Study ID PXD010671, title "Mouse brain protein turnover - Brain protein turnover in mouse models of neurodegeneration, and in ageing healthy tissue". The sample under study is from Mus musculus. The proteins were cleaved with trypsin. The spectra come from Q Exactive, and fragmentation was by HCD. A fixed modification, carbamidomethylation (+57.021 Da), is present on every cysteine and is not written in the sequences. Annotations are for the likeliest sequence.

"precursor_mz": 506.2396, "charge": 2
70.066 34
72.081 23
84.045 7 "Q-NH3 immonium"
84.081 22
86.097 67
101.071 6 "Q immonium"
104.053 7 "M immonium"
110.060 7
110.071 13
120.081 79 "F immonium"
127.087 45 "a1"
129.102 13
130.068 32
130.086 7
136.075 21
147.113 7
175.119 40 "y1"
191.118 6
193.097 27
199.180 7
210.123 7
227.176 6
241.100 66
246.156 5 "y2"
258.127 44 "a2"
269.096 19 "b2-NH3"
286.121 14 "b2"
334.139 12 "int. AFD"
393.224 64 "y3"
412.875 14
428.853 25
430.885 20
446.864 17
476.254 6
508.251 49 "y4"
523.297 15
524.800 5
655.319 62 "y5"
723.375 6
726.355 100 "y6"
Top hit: [+26.0157]-QMAFDFAR
How sure: moderate